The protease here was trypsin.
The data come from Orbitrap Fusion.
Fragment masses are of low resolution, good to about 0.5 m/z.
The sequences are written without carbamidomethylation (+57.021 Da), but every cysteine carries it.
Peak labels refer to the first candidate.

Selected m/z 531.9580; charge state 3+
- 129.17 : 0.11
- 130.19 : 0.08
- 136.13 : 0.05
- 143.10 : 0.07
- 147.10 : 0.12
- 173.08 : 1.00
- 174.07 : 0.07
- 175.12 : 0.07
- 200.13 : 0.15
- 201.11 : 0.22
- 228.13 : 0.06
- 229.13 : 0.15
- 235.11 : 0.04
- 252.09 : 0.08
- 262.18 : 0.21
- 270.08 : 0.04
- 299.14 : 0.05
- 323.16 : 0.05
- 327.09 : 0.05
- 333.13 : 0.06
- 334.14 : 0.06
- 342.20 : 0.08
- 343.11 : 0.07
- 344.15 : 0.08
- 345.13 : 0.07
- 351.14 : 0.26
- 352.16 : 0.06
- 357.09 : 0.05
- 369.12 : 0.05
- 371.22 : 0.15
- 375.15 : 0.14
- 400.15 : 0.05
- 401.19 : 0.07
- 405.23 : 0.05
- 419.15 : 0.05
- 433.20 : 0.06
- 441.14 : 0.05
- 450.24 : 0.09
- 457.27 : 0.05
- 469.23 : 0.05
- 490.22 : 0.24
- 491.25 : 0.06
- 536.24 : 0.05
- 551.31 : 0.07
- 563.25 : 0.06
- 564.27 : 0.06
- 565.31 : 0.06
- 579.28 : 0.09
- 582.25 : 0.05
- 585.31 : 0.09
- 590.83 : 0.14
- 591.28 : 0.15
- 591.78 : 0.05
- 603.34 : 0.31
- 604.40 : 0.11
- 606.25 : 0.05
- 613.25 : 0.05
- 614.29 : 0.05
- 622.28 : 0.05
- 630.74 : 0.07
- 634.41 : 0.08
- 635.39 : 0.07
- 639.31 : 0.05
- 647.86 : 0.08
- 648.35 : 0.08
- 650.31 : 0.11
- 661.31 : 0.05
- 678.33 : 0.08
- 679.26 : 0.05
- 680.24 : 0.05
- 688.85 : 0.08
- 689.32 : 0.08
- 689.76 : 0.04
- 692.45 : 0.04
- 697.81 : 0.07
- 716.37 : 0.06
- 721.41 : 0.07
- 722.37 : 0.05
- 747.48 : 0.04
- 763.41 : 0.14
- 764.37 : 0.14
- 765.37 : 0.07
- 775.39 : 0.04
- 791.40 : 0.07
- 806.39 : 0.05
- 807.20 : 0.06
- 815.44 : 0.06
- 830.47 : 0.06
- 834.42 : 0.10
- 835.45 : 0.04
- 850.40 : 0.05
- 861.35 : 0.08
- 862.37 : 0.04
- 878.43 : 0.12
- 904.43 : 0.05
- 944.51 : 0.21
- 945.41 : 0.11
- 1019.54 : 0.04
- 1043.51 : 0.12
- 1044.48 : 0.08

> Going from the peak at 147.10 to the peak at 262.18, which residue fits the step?
Delta = 115.08; match: aspartate (D) (residue mass 115.03).

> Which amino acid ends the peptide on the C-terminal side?
Lysine, i.e. K.

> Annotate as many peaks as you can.
y1+ 147.10; y2+ 262.18; y3+ 375.15; y4+ 490.22; y5+ 603.34; y6+ 716.37; y7+ 830.47; y8+ 944.51; y9+ 1043.51; y10++ 591.28; y11++ 647.86; b2+ 201.11; b5+ 551.31; b6+ 650.31; b7+ 764.37; b8+ 878.43; y1-H2O+ 129.17; y5-H2O+ 585.31; a2+ 173.08; y4+ 13C 491.25; y5+ 13C 604.40; b7+ 13C 765.37; y8+ 13C 945.41; y9+ 13C 1044.48

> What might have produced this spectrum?
  SLVNHVNNLLDLDK	confident, 99%

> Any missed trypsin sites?
No missed cleavages.

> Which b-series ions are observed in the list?
b2, b5, b6, b7 and b8.

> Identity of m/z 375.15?
The ion at m/z 375.15 is y3+, corresponding to the last 3 residues (LDK), charge 1+.

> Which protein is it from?
DUF2993 domain-containing protein (Tery_4285, Q10WU3), residues 202 to 215.